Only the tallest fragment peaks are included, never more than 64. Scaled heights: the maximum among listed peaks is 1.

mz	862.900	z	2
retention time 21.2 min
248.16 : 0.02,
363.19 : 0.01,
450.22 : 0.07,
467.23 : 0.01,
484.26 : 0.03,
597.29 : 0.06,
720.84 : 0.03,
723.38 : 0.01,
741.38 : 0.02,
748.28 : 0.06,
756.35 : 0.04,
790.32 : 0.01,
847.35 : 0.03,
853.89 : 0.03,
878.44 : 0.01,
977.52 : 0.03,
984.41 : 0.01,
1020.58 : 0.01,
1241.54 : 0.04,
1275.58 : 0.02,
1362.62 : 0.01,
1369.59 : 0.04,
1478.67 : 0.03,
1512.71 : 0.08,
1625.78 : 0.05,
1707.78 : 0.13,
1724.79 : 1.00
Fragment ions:
mz,ion
248.16,y2 +TK
363.19,y3 +D
450.22,y4 +S
597.29,y5 +F
748.28,y6 +C(triox)
847.35,y7 +V
984.41,y8 +H
1241.54,y11 +GTV
1369.59,y12 +Q
720.84,y13 2+ +A
756.35,y14 2+ +A
484.26,b5
741.38,b8 +GTV
878.44,b9 +H
977.52,b10 +V
1275.58,b12 +C(triox)F
1362.62,b13 +S
467.23,b5-NH3
723.38,b8-H2O
853.89,precursor-H2O 2+
1724.79,precursor
Putative peptide: VNAAQGTVHVC(triox)FSDTK, probability 90%
Modifications: trioxidation on C11
Chemical formula: C71H113N21O27S
Matched intensity: 83%
Bond coverage: 11 of 15
Precursor neutral mass: 1723.785 Da
Order not shown by the fragments: V1-N2, G6-V8, T15-K16

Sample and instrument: Source organism: Phytophthora nicotianae. Experimental condition: material: zoospore cell body membrane fraction; time: zoospore stage; medium: V8 liquid medium, then 2% water agar for 7 days, zoospores released in water; extract: membrane-enriched (Mem-PER), SDS-PAGE gel band in-gel tryptic digest. Protease for the digest: trypsin. MS used: timsTOF Pro.